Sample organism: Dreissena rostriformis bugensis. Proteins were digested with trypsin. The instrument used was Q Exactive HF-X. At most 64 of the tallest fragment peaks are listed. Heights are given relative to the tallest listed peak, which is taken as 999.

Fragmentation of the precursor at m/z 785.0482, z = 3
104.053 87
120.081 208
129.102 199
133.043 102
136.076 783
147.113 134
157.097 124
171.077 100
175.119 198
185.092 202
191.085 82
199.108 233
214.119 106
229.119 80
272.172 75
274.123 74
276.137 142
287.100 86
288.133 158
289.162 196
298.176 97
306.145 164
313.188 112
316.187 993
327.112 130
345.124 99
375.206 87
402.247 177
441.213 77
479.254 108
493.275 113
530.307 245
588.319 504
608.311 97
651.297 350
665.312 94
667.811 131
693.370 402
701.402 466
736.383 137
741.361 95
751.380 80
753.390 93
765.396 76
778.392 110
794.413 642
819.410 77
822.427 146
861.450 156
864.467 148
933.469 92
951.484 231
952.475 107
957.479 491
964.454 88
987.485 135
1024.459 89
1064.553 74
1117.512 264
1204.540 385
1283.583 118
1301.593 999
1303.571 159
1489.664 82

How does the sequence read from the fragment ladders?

The neutral mass is 2352.123 Da for the 3+ precursor at m/z 785.0482.

Beginning at water plus a proton (19.018), read the y ions from the C-terminus:
y1 175.119: +156.101 = R
y2 289.162: +114.043 = N
y3 402.247: +113.085 = L/I
y4 530.307: +128.060 = Q
y5 693.370: +163.063 = Y
y6 794.413: +101.043 = T
y7 957.479: +163.066 = Y
y8 1117.512: +160.033 = C(+57.02)
y9 1204.540: +87.028 = S
y10 1301.593: +97.053 = P
y12 1489.664: +188.071 = a mass that would fit G + M, or S + T
Last y ion to whole peptide (MH+): 863.47 = a gap (residues unknown)

b fragments, read from the N-terminus, starting with one proton (1.007):
b2 276.137: +275.130 = a mass that would fit F + Q, or K + M(+15.99)
b3 375.206: +99.069 = V
b5 588.319: +213.113 = a mass that would fit G + R, or N + V
b6 701.402: +113.083 = L/I
b7 864.467: +163.065 = Y

Combined: {275.130}V{213.113}LY{188.071}PSC(cam)YTYQLNR. These steps give only the mass of each gap. I and L are not distinguished.

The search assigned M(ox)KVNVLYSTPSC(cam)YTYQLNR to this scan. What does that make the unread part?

275.130 = M(ox)K (calculated 275.130)
213.113 = NV (calculated 213.111)
188.071 = ST (calculated 188.080)
Whole peptide: calculated 2352.124 Da, measured 2352.123.

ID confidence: 99%
Identified fragments:
* 175.12 = y1+ +R
* 289.16 = y2+ +N
* 402.25 = y3+ +L
* 530.31 = y4+ +Q
* 693.37 = y5+ +Y
* 794.41 = y6+ +T
* 957.48 = y7+ +Y
* 1117.51 = y8+ +C(cam)
* 1204.54 = y9+ +S
* 1301.59 = y10+ +P
* 651.30 = y10++
* 1489.66 = y12+ +ST
* 276.14 = b2+ +M(ox)K
* 375.21 = b3+ +V
* 588.32 = b5+ +NV
* 701.40 = b6+ +L
* 864.47 = b7+ +Y
* 1283.58 = y10-H2O+
* 157.10 = int PS-CO
* 185.09 = int PS
* 199.11 = int TP
* 214.12 = int VN
* 313.19 = int VNV
* 327.11 = int PSC(cam)-H2O
* 345.12 = int PSC(cam)
* 104.05 = imm M
* 133.04 = imm C(cam)
* 136.08 = imm Y